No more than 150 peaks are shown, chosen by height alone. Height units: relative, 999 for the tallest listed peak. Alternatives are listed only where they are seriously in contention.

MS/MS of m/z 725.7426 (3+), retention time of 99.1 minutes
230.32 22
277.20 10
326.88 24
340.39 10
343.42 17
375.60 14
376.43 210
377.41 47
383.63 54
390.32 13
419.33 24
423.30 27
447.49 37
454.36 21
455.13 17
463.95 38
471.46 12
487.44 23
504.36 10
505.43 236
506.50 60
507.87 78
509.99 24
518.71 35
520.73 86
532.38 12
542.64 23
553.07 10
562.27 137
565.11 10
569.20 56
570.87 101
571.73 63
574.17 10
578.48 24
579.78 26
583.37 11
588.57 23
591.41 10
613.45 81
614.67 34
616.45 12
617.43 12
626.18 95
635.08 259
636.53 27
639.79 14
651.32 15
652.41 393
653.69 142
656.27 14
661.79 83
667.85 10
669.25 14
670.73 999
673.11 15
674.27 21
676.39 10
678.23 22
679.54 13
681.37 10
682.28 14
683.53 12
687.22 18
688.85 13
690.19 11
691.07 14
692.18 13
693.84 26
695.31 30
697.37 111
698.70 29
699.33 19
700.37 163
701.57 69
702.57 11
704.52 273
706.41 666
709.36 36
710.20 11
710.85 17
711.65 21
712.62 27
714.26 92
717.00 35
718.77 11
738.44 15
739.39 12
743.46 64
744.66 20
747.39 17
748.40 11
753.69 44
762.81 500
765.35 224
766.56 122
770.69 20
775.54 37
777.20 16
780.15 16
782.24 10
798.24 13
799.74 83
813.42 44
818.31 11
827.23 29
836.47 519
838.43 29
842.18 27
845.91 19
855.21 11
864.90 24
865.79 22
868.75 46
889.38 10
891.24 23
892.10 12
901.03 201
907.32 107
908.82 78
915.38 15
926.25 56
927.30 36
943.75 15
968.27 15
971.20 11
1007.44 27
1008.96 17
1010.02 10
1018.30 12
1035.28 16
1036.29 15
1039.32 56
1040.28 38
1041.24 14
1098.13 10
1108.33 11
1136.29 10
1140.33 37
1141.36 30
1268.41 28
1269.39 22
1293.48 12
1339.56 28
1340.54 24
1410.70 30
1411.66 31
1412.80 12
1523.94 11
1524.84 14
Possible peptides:
1. (+229.16)-LQAASPELTQAAIM(+15.99)EK(+229.16) [99%]
PTMs: a TMT 6/10/11-plex tag on the N-terminus, oxidation on M14 and a TMT 6/10/11-plex tag on K16
Monoisotopic mass: 2174.2023 Da
Precursor error: +1.7 ppm
Backbone bonds with an ion: 10 of 15
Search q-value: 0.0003
Source protein: Aromatic-L-amino-acid decarboxylase (DDC, P20711)
Protein's organism: Homo sapiens
Neutral mass: 2174.206 Da
Matched peaks: {"670.73": "b11++", "836.47": "y5", "762.81": "b13++", "652.41": "y3", "635.08": "b10++", "505.43": "y2", "765.35": "y4", "376.43": "y1", "700.37": "b5", "562.27": "b9-H2O++ or b9-NH3++", "697.37": "b12-H2O++ or b12-NH3++", "907.32": "y6", "570.87": "b9++", "626.18": "b10-H2O++", "520.73": "b8++", "613.45": "b4", "701.57": "b5 13C", "506.50": "y2 13C", "377.41": "y1 13C", "1411.66": "b12 13C", "1410.70": "b12"}

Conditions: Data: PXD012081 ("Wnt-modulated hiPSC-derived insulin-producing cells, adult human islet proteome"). Species sampled: Homo sapiens. enzyme=trypsin. MS instrument: Orbitrap Fusion | fragmentation: CID. Fragment masses are of low resolution, good to about 0.5 m/z.